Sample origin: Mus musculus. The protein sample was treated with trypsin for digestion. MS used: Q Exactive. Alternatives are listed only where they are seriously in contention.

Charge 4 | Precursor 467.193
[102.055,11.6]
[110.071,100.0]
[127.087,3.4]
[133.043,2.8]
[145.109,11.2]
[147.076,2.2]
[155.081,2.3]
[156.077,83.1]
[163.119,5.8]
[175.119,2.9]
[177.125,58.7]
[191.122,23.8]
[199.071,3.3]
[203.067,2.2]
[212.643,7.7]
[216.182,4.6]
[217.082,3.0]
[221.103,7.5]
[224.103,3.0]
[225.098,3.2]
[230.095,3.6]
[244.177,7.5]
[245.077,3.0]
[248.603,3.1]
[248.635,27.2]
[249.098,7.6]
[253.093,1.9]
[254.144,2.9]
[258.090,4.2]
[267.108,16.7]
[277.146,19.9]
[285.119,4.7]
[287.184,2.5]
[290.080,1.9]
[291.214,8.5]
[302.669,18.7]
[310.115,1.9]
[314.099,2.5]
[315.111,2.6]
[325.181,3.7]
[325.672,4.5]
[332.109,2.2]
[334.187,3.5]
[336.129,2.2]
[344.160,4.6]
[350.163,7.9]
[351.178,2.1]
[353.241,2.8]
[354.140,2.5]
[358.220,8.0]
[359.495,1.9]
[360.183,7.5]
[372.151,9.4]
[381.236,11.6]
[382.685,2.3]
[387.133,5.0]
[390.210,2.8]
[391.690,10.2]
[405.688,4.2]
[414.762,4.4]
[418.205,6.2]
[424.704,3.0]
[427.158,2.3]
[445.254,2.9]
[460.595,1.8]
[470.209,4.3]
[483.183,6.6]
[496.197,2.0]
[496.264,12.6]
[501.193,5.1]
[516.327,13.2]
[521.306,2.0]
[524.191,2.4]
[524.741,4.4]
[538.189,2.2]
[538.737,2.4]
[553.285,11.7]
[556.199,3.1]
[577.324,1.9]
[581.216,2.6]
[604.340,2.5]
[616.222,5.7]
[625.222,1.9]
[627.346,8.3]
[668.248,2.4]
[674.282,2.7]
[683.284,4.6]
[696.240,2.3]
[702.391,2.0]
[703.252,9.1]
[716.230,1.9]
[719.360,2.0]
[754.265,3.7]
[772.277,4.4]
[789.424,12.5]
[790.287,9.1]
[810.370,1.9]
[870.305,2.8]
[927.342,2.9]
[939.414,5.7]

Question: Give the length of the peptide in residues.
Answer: Its length is 15 residues.

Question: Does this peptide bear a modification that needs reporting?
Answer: Yes. The peptide carries the following: an iTRAQ 4-plex tag on the N-terminus and carbamidomethylation on C6.

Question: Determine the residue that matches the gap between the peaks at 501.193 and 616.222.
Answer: Measured gap 115.029 versus residue mass 115.027: a match to aspartate (D).

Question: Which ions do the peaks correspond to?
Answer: {"immonium H": 110.071, "y1": 156.077, "b3++": 248.635, "b2++": 191.122, "b4++": 277.146, "y2-H2O": 267.108, "b3": 496.264, "b4": 553.285, "immonium E": 102.055, "b2": 381.236, "whole tag": 145.109, "y3": 372.151, "y7": 790.287, "y6": 703.252, "b1": 244.177, "y4-H2O": 483.183, "b7": 939.414, "y5": 616.222, "y4": 501.193, "int(PC[+57.0215]E)": 387.133, "y2": 285.119, "b11++": 683.284, "a1": 216.182, "b5++": 325.672, "y7-H2O": 772.277, "b7++": 470.209, "int(PC[+57.0215])": 258.090, "b6++": 405.688, "int(PC[+57.0215]-CO)": 230.095, "int(GP-CO)": 127.087, "int(ES-H2O)": 199.071, "int(HS)": 225.098, "int(DE)": 245.077, "int(ES)": 217.082, "y8": 927.342, "immonium C(cam)": 133.043, "a2": 353.241, "b11-H2O++": 674.282, "int(GPC[+57.0215])": 315.111, "y3-H2O": 354.140, "int(SDE-H2O)": 314.099, "int(PC[+57.0215]EH)": 524.191, "b8++": 538.737, "int(GP)": 155.081, "int(HSSD)": 427.158, "int(SD)": 203.067, "int(SDE)": 332.109, "int(HD)": 253.093, "int(C[+57.0215]E)": 290.080, "b8+++": 359.495, "b6": 810.370, "int(HDG)": 310.115}

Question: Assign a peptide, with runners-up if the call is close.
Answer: {"[+144.1021]-VHDGPC[+57.0215]EHSSDESEH": 0.99}

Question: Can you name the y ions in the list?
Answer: y1, y2, y3, y4, y5, y6, y7 and y8.

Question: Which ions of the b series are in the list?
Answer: b1, b2, b3, b4, b5, b6, b7, b8 and b11.